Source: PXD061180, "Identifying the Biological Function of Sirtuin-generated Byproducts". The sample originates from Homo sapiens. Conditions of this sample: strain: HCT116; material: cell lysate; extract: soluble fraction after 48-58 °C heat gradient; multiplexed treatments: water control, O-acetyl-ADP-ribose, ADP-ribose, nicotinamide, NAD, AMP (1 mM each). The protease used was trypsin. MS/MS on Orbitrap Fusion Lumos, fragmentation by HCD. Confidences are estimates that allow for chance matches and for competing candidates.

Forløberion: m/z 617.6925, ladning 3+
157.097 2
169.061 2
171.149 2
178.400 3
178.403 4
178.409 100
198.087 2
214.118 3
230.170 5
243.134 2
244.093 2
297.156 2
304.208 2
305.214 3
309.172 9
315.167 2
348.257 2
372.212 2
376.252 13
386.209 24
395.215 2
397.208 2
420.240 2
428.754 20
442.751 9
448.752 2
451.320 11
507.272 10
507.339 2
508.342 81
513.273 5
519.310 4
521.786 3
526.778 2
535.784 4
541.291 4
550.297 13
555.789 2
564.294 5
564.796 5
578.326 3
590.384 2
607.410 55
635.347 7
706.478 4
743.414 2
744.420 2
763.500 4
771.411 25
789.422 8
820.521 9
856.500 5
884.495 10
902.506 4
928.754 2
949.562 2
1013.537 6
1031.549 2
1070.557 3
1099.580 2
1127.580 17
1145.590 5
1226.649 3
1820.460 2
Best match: [TMTpro]-AW[Oxidation]GPGLEGGVVGK[TMTpro]
Match probability: 0.90
Chemical formula: C72[13C]14H137N17[15N]4O23 | Theoretical neutral mass: 1850.0547 Da | Precursor mass error: +0.5 ppm | Matched intensity: 53% | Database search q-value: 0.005 | From protein: Filamin-A (FLNA, P21333) | Location: 581-593 | Species: Homo sapiens | Residues the ladder does not order: P4-G5
Marked peaks: 451.320 is y1+; 508.342 is y2+; 607.410 is y3+; 304.208 is y3++; 706.478 is y4+; 763.500 is y5+; 820.521 is y6+; 949.562 is y7+; 376.252 is b1+; 578.326 is b2+; 635.347 is b3+; 789.422 is b5+; 902.506 is b6+; 1031.549 is b7+; 1145.590 is b9+; 590.384 is y3-NH3+; 771.411 is b5-H2O+; 884.495 is b6-H2O+; 1013.537 is b7-H2O+; 1070.557 is b8-H2O+; 1127.580 is b9-H2O+; 1226.649 is b10-H2O+; 348.257 is a1+; 157.097 is int GV; 214.118 is int GGV; 243.134 is int LE; 244.093 is int EGG; 397.208 is int PGLE; 305.214 is intact tag